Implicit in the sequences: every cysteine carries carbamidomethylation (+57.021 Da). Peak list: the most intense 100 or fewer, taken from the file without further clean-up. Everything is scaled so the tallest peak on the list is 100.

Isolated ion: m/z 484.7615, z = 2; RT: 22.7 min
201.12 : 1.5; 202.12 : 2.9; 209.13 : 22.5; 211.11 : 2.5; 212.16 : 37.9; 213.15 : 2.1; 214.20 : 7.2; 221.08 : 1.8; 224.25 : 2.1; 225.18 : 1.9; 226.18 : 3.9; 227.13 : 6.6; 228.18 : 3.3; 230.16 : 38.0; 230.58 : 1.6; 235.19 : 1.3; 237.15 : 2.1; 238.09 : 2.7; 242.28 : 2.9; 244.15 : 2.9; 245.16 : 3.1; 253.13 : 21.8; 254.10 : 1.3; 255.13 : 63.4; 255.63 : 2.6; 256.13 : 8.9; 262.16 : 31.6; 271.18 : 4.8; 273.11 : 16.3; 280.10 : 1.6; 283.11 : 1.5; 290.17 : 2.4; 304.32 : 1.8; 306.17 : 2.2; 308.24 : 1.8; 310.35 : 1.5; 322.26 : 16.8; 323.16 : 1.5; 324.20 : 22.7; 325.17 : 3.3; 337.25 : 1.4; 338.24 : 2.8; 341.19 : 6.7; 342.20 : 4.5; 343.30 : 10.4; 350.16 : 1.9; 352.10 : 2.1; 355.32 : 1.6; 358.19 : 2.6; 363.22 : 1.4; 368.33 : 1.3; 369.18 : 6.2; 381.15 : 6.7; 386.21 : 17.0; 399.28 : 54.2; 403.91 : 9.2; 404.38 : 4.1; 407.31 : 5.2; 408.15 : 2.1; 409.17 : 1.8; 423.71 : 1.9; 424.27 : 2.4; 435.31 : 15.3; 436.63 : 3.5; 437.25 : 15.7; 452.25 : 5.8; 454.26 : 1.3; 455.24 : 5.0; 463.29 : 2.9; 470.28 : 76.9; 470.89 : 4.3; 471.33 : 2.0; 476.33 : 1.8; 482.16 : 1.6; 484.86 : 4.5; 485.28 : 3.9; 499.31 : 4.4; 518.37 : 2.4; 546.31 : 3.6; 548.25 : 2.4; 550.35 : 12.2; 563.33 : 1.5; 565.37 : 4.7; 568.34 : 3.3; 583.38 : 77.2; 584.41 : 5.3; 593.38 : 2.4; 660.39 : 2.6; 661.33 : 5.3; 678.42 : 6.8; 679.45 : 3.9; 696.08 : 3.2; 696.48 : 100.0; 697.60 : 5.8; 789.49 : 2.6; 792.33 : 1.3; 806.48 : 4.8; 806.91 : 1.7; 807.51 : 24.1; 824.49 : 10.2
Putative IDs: {"[Carbamyl]-TQLIAHDK": "medium, 80%"}
Explained peaks: 262.16 y2, 399.28 y3, 470.28 y4, 583.38 y5, 696.48 y6, 824.49 y7, 273.11 b2, 386.21 b3, 499.31 b4, 244.15 y2-H2O, 452.25 y4-H2O, 565.37 y5-H2O, 678.42 y6-H2O, 806.48 y7-H2O, 807.51 y7-NH3, 403.91 y7-H2O++, 255.13 b2-H2O, 369.18 b3-NH3, 358.19 a3, 584.41 y5 isotope, 697.60 y6 isotope

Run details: Species: Homo sapiens. The sample: method: Orbitrap Fusion Lumos, label-free. Enzymatic digestion was performed using trypsin. How were the ions fragmented? By HCD. Low-resolution MS/MS; allow 0.5 m/z on fragment masses.